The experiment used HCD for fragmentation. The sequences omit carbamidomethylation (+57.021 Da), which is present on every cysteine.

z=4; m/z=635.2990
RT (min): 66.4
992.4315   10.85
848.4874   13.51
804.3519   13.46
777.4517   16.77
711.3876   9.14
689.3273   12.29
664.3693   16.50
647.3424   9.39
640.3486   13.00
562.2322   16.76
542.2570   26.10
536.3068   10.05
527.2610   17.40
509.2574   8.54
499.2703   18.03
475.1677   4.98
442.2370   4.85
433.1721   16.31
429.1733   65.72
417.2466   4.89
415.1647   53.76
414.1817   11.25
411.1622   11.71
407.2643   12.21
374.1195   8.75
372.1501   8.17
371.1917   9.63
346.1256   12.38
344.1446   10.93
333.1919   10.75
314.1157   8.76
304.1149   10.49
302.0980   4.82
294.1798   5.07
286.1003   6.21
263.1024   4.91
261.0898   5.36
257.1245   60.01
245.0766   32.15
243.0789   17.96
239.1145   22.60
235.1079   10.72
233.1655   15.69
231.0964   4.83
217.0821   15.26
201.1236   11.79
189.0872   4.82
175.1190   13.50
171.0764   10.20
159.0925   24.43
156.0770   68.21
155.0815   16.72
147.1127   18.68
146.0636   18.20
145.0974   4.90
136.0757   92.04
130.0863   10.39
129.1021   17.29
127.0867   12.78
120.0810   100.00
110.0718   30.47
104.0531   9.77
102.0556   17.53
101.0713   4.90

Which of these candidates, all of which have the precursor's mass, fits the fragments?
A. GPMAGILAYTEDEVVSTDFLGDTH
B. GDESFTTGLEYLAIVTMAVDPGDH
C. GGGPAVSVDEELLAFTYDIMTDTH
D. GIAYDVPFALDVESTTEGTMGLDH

A fits best. Matched b and y ions stand at 13 for A, 2 for B, 3 for C and 1 for D.

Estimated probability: 99%
Interpreted peaks: {"102.0556": "immonium E", "104.0531": "immonium M", "110.0718": "immonium H", "120.0810": "immonium F", "127.0867": "a2", "136.0757": "immonium Y", "155.0815": "b2", "156.0770": "y1", "171.0764": "internal ST-H2O", "189.0872": "internal ST", "217.0821": "internal TD", "231.0964": "internal TE", "235.1079": "internal AY", "239.1145": "y2-H2O", "245.0766": "internal ED", "257.1245": "y2", "263.1024": "internal DF", "304.1149": "internal STD", "344.1446": "internal DEV", "346.1256": "internal TED", "372.1501": "y3", "374.1195": "internal EDE", "411.1622": "y4-H2O", "414.1817": "b5", "429.1733": "y4", "475.1677": "internal TEDE", "499.2703": "a6", "509.2574": "b6-H2O", "527.2610": "b6", "542.2570": "y5", "640.3486": "b7", "689.3273": "y6", "711.3876": "b8", "804.3519": "y7", "992.4315": "y9"}